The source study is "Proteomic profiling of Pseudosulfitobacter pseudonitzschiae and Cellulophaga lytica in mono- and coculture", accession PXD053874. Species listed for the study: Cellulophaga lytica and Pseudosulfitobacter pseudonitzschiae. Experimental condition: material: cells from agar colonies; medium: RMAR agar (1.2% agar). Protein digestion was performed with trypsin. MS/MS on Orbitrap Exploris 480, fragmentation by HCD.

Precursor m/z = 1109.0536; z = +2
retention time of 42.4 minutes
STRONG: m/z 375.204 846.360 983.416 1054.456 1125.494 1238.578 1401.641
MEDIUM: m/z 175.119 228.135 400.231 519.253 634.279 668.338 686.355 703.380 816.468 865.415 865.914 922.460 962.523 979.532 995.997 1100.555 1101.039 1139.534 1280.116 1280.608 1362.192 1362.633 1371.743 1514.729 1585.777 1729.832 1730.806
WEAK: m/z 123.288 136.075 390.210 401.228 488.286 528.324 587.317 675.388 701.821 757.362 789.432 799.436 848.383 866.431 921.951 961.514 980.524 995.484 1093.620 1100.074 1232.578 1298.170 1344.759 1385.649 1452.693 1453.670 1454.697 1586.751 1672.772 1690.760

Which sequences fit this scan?
LNFLGSALYIAAHPDDENTR (very high)

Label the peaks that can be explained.
ion	m/z
y1	175.12
y3	390.21
y4	519.25
y5	634.28
y7	846.36
y8	983.42
y9	1054.46
y10	1125.49
y11	1238.58
y12	1401.64
y13	1514.73
y14	1585.78
y16	1729.83
y16^2	865.42
y17^2	921.95
y18^2	995.48
b2	228.14
b3	375.20
b4	488.29
b7	703.38
b8	816.47
b9	979.53
b13	1371.74
b7-NH3	686.36
b8-NH3	799.44
b9-H2O	961.51
a7	675.39
Imm-Y	136.08
y16^2 iso1	865.91
y17^2 iso1	922.46

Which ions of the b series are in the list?
b2, b3, b4, b7, b8, b9 and b13.